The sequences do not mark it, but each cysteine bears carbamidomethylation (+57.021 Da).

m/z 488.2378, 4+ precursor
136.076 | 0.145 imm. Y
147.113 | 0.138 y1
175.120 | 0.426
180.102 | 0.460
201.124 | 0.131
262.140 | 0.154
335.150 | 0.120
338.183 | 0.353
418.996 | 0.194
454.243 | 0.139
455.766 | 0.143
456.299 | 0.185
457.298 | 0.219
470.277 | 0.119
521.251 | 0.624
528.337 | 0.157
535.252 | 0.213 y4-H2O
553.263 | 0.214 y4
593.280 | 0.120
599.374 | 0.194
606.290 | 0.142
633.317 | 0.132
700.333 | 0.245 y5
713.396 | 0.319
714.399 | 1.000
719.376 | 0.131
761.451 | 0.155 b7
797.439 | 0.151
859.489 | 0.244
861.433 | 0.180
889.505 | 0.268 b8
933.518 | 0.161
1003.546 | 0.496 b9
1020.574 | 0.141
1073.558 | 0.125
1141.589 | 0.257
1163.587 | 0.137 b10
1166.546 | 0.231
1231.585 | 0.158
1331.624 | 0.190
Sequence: SGIRPLHQNCSFENYK (confidence 90%)
Modifications: only the fixed ones | Molecular formula: C84H128N26O26S | Calculated mass: 1948.9214 Da | Share of listed intensity explained: 22% | Stretches of unproven order: S1-H7, E13-Y15

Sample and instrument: Species of origin: Enterobacter cloacae. Sample details: strain: ATCC 23355; material: cell lysate; extract: streptavidin enrichment of click-labelled proteins. Proteins were cut into peptides with trypsin. Note that the instrument was Q Exactive Plus. These are deconvoluted peaks, so an ion of higher charge, the precursor included, can appear at its 1+ m/z.